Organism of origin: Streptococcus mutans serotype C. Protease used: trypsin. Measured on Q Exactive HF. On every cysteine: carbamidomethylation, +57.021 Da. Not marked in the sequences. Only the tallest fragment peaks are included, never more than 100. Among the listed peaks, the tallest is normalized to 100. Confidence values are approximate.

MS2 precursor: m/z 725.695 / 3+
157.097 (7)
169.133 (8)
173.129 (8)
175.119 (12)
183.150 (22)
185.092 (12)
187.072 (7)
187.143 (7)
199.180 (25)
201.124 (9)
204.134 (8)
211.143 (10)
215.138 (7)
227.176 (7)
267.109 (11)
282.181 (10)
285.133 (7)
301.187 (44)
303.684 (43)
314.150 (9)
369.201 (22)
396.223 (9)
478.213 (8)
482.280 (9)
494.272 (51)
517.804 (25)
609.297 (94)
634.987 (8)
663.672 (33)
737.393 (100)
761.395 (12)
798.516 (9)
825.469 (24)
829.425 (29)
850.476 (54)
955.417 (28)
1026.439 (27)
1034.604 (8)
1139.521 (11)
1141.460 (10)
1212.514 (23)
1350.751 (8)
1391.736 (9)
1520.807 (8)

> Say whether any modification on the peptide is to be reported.
No modification to report.

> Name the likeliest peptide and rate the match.
ADPSFHEELDALLKDYVGR (confidence 99%)

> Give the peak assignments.
| m/z | ion |
|---|---|
| 175.119 | y(1) |
| 494.272 | y(4) |
| 609.297 | y(5) |
| 737.393 | y(6) |
| 369.201 | y(6)++ |
| 850.476 | y(7) |
| 482.280 | y(8)++ |
| 1034.604 | y(9) |
| 517.804 | y(9)++ |
| 1391.736 | y(12) |
| 1520.807 | y(13) |
| 829.425 | y(14)++ |
| 663.672 | y(17)+++ |
| 187.072 | b(2) |
| 1026.439 | b(9) |
| 1141.460 | b(10) |
| 1212.514 | b(11) |
| 157.097 | internal-VG |
| 185.092 | internal-PS |
| 199.180 | internal-LL-CO |
| 227.176 | internal-LL |
| 267.109 | internal-HE |
| 285.133 | internal-FH |